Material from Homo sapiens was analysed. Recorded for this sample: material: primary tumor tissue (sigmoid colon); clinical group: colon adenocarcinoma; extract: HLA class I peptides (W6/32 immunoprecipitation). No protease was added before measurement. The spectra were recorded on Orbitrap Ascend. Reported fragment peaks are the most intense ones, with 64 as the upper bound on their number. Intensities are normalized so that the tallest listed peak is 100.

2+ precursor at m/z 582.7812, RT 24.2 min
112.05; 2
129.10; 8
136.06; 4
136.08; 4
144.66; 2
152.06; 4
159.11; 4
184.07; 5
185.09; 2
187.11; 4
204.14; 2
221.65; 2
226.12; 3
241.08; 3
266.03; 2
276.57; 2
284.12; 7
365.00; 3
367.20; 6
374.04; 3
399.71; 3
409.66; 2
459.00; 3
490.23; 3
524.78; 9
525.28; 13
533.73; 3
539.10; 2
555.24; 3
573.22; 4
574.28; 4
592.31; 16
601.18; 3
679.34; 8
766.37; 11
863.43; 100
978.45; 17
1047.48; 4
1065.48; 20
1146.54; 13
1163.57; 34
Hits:
* VSDPSSPQYGK (99%)
Modified residues: none; Molecular formula: C50H77N13O19; Monoisotopic mass: 1163.5459 Da; Error: +1.7 ppm; Matched intensity: 64%; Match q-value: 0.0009; Source protein: Tripeptidyl-peptidase 1 (TPP1, O14773); Organism: Homo sapiens; Residues the ladder does not order: P7-Q8, G10-K11
Assignments: 129.10 [y1-H2O]; 136.08 [Y immonium]; 159.11 [a2]; 185.09 [PS internal]; 187.11 [b2]; 204.14 [y2]; 226.12 [PQ internal]; 284.12 [b3-H2O]; 367.20 [y3]; 555.24 [b6-H2O]; 592.31 [y5]; 679.34 [y6]; 766.37 [y7]; 863.43 [y8]; 978.45 [y9]; 1047.48 [y10-H2O]; 1065.48 [y10]